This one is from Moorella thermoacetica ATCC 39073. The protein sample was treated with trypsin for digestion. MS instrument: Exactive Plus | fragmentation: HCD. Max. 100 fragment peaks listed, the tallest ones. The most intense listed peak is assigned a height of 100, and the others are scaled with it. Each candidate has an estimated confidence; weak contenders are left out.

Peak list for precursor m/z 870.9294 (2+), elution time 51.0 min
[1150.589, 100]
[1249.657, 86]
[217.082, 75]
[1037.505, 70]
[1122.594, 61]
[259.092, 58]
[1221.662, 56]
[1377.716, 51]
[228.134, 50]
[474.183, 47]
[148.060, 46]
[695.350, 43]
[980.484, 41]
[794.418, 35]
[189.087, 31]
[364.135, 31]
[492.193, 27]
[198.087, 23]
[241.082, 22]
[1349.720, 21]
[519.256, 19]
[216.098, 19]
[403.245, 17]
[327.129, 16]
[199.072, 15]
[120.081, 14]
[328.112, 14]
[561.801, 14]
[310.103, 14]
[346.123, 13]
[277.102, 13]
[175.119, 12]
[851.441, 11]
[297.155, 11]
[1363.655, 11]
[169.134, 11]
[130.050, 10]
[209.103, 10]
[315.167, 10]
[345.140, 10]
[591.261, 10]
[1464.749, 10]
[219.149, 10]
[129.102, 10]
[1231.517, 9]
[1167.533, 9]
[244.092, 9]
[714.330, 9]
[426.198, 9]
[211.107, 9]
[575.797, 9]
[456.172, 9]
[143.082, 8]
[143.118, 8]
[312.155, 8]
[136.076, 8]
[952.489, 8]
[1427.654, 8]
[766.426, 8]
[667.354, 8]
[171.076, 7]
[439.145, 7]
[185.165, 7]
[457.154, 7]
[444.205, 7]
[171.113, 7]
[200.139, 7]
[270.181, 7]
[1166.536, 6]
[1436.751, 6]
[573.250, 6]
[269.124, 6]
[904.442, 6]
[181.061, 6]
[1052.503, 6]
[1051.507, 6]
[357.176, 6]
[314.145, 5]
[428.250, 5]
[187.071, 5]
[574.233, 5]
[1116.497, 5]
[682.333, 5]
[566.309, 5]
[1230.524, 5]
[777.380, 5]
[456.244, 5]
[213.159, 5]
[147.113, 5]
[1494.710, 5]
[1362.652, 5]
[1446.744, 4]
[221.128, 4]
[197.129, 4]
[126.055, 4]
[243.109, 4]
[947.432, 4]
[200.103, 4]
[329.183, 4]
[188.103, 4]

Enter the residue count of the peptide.
15 residues long.

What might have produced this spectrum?
FVRYEVGEGIVQSEE (prob. 0.99)

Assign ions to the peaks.
148.06 is y1 +E, 277.10 is y2 +E, 364.14 is y3 +S, 492.19 is y4 +Q, 591.26 is y5 +V, 947.43 is y9, 1494.71 is y13, 403.25 is b3 +FVR, 566.31 is b4 +Y, 695.35 is b5 +E, 794.42 is b6 +V, 851.44 is b7 +G, 980.48 is b8 +E, 1037.51 is b9 +G, 519.26 is b9 2+, 1150.59 is b10 +I, 575.80 is b10 2+, 1249.66 is b11 +V, 1377.72 is b12 +Q, 1464.75 is b13 +S, 130.05 is y1-H2O, 259.09 is y2-H2O, 346.12 is y3-H2O, 474.18 is y4-H2O, 573.25 is y5-H2O, 574.23 is y5-NH3, 1446.74 is b13-H2O, 219.15 is a2, 667.35 is a5, 766.43 is a6, 952.49 is a8, 1122.59 is a10, 1221.66 is a11, 1349.72 is a12, 1436.75 is a13, 143.12 is internal GI-CO, 171.11 is internal GI, 185.17 is internal IV-CO, 187.07 is internal GE, 188.10 is internal QS-CO, 189.09 is internal SE-CO, 198.09 is internal QS-H2O, 199.07 is internal SE-H2O, 200.14 is internal VQ-CO, 213.16 is internal IV, 216.10 is internal QS, 217.08 is internal SE, 228.13 is internal VQ, 244.09 is internal GEG, 270.18 is internal GIV, 297.16 is internal VQS-H2O, 315.17 is internal VQS, 327.13 is internal QSE-H2O, 345.14 is internal QSE, 357.18 is internal GEGI, 428.25 is internal IVQS, 444.21 is internal VQSE, 120.08 is immonium F, 136.08 is immonium Y